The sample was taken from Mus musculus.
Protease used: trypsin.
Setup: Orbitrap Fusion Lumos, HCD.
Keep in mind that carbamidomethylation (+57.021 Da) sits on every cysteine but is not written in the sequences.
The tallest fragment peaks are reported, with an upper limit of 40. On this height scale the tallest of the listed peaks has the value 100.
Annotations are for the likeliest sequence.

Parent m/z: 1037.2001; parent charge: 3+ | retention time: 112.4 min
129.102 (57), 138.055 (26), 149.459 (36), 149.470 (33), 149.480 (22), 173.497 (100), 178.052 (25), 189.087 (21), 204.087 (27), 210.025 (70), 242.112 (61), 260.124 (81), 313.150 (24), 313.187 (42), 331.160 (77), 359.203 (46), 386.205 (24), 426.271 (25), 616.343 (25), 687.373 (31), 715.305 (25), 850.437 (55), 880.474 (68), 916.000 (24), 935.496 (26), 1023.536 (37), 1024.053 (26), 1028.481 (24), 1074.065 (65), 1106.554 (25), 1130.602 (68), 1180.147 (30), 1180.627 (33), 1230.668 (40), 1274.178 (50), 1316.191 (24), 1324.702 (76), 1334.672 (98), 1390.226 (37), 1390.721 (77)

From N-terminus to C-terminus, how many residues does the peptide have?
31 residues long.

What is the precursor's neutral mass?
With 1.00728 as the proton mass, (m/z − 1.00728) × 3 = 3108.578 Da.

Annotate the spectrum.
189.087 is b2; 242.112 is b3-H2O; 260.124 is b3; 313.150 is b4-H2O; 313.187 is internal-PSK; 331.160 is b4; 359.203 is y3; 426.271 is internal-PSKL; 616.343 is y6; 687.373 is y7; 850.437 is y8; 880.474 is y17++; 916.000 is y18++; 1023.536 is y20++; 1074.065 is y21++; 1130.602 is y22++; 1180.147 is y23++; 1230.668 is y24++; 1274.178 is y25++; 1316.191 is y26-NH3++; 1324.702 is y26++; 1334.672 is y13; 1390.226 is y27++; 1390.721 is y27++ 13C

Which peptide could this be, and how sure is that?
STAAMTSTVLTNTAPSKLPSNSVYAGTVPSR
Assignment confidence: 99%

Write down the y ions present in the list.
y3, y6, y7, y8, y13, y17, y18, y20, y21, y22, y23, y24, y25, y26 and y27.

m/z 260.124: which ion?
m/z 260.124 corresponds to b3, i.e. the first 3 residues (STA), charge 1+.